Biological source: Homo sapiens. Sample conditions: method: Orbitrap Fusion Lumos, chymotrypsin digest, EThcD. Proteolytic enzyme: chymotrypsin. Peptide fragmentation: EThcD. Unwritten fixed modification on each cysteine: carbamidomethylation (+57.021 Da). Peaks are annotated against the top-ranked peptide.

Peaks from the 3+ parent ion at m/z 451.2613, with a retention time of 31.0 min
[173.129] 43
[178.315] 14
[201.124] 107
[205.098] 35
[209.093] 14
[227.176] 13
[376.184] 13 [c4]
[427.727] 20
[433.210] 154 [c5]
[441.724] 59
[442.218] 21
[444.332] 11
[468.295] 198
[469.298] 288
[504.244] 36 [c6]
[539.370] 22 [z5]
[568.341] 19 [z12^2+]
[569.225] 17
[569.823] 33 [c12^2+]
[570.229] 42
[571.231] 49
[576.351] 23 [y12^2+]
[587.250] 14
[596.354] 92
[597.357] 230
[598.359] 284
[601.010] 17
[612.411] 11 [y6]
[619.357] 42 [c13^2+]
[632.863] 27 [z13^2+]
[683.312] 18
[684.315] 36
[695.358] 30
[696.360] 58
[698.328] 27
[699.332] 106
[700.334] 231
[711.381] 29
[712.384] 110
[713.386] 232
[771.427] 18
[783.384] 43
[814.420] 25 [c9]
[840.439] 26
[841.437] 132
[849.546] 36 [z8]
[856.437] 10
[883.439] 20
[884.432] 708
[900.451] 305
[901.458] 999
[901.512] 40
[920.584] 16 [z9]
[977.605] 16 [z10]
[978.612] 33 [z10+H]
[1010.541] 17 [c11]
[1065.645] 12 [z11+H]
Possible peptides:
* AEASGARPGVPKVL [0.90]
Mods: none
Molecular formula: C59H102N18O18
Matched intensity: 10%
Cleavages seen: 10 of 13
Protein match: von Willebrand factor A domain-containing protein 1 (VWA1, Q6PCB0)
Species: Homo sapiens
Stretches of unproven order: A3-S4, R7-P8, V10-P11